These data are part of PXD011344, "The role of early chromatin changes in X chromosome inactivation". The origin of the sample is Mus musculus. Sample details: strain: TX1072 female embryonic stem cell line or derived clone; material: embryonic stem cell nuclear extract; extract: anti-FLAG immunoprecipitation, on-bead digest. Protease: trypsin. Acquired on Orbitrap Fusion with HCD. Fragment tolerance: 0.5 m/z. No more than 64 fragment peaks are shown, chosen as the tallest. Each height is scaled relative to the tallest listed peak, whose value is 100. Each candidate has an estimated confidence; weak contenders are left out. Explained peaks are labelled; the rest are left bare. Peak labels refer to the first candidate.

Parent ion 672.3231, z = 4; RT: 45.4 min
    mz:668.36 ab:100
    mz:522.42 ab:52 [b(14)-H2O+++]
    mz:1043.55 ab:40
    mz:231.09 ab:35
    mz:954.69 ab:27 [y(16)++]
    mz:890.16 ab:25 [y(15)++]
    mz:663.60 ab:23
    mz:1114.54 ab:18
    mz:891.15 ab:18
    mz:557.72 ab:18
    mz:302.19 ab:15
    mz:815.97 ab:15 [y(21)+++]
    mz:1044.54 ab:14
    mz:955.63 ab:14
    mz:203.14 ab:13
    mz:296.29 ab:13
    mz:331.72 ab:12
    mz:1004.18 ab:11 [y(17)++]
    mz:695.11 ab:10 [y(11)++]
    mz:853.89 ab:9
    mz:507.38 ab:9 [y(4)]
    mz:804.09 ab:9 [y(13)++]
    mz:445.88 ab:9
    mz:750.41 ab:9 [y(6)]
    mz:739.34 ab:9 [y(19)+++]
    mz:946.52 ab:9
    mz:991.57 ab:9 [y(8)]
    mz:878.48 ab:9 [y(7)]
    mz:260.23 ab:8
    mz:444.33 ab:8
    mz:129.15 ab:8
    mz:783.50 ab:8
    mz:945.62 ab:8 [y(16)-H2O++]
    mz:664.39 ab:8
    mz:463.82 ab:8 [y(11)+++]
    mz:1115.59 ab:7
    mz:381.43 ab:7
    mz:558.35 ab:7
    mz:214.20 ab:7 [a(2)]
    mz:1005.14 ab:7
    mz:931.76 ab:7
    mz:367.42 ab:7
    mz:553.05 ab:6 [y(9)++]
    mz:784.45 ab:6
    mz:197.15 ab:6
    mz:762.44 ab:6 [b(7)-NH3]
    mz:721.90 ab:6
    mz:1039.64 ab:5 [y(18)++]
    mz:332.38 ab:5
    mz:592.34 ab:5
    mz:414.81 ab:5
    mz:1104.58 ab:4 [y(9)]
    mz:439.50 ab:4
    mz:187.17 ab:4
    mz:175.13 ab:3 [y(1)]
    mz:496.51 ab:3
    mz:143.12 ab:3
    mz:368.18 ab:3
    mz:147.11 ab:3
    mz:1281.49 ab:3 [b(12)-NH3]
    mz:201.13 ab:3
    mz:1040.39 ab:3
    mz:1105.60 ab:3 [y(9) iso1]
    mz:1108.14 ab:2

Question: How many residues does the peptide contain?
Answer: Number of residues: 23.

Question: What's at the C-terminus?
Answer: Residue: arginine (R).

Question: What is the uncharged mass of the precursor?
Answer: M = (m/z − 1.00728) × 4 = 2685.263 Da.

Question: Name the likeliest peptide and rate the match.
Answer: QLTEHAVEGDCDFHILKQDGQFR (99%)

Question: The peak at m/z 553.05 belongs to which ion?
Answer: That's y(9)++ at m/z 553.05, in other words the last 9 residues (ILKQDGQFR), charge 2+.

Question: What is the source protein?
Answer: Alpha-2-HS-glycoprotein (Ahsg, P29699), residues 104 to 126.

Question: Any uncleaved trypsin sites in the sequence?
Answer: The enzyme failed to cut after K17, giving a count of 1.

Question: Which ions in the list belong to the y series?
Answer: y1, y4, y6, y7, y8, y9, y11, y13, y15, y16, y17, y18, y19 and y21.